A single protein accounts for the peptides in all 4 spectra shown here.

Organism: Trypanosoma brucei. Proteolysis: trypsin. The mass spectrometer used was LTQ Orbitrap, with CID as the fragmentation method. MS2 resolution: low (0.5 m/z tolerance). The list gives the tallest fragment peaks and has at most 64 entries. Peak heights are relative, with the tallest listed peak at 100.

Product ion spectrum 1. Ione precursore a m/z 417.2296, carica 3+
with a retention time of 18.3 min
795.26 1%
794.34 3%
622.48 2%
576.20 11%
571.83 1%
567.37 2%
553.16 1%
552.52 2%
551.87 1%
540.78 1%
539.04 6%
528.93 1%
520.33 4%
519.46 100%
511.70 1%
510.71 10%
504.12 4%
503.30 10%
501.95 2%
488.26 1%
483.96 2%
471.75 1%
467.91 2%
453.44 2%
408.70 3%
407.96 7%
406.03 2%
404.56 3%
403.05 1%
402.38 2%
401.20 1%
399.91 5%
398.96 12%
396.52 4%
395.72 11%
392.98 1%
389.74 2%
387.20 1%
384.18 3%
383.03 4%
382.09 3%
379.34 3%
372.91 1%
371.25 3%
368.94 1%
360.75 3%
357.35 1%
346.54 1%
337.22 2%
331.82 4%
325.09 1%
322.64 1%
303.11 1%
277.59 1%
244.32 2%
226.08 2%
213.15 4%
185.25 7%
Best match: VIAEHFHATPK [98%]
Explained peaks:
mz,ion
213.15,b(2)
510.71,y(9)-NH3²⁺ or y(9)-H2O²⁺
519.46,y(9)²⁺
576.20,y(10)²⁺

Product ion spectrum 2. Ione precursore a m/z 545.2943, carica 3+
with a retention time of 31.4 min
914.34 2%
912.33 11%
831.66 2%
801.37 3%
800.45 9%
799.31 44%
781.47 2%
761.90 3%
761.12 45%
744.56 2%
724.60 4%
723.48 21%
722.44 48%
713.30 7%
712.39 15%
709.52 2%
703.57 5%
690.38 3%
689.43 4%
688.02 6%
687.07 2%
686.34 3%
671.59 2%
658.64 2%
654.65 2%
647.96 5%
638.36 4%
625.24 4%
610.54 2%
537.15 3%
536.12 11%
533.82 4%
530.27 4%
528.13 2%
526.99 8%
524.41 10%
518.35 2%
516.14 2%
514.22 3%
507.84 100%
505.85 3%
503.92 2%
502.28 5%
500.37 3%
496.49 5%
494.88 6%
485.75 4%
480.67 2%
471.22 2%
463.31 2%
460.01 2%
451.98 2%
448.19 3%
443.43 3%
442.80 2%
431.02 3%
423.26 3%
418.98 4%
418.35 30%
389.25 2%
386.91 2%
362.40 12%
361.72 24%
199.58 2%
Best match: IPEAIC[+57.0215]DIPEHVIK [99%]
Explained peaks:
mz,ion
361.72,y(6)²⁺
418.35,y(7)²⁺
507.84,y(13)³⁺
524.41,b(5)
625.24,y(5)
638.36,b(11)²⁺
647.96,y(11)²⁺
688.02,b(12)²⁺
712.39,y(12)²⁺
722.44,y(6)
723.48,y(6) iso1
744.56,b(13)²⁺
761.12,y(13)²⁺
799.31,b(7)
800.45,b(7) iso1
912.33,b(8)

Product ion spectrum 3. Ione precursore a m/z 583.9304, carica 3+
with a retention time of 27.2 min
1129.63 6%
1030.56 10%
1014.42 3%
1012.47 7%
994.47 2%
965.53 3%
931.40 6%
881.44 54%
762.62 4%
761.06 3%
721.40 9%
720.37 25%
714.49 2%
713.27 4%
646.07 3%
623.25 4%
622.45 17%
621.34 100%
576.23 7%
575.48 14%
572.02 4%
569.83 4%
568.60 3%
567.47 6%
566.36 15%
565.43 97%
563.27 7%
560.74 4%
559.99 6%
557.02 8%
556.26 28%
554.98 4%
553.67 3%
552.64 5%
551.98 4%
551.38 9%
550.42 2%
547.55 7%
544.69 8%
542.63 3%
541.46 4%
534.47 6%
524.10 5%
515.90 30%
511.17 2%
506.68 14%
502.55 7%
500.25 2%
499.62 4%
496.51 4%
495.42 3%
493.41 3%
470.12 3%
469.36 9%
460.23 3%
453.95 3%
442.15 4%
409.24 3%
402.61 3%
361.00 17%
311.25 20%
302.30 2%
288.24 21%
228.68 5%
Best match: EGMHSGMSGGVVPDSFR [99%]
Explained peaks:
mz,ion
311.25,y(5)²⁺
361.00,y(6)²⁺
506.68,b(11)-H2O²⁺
515.90,b(11)²⁺
556.26,b(12)-H2O²⁺
565.43,b(12)²⁺
621.34,y(5)
622.45,y(5) iso1
720.37,y(6)
721.40,y(6) iso1
931.40,b(10)
1012.47,b(11)-H2O
1030.56,b(11)
1129.63,b(12)

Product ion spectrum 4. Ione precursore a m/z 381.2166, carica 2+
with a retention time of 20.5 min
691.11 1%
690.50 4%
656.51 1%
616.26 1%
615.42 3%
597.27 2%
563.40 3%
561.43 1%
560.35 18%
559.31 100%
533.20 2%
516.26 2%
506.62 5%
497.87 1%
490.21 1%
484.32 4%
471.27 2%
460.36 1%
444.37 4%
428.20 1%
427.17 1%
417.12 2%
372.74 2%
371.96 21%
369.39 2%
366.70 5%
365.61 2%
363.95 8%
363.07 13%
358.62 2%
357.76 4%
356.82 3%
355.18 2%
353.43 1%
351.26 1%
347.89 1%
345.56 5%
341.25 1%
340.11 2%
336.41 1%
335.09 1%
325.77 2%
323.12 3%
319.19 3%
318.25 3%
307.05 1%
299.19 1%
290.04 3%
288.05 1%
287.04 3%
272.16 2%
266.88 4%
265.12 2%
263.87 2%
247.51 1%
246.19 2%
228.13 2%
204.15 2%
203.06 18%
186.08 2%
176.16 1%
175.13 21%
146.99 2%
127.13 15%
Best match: AMDVVVK [99%]
Explained peaks:
mz,ion
175.13,a(2)
203.06,b(2)
318.25,b(3)
444.37,y(4)
559.31,y(5)
560.35,y(5) iso1
615.42,b(6)
690.50,y(6)

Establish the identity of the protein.
Cytosolic nonspecific dipeptidase, putative (Tb10.389.1480, Q389B7).

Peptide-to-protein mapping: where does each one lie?
AMDVVVK (50-56), EGMHSGMSGGVVPDSFR (223-239), IPEAICDIPEHVIK (258-271), VIAEHFHATPK (461-471).

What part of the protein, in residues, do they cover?
10%, that is 49 of 475 residues.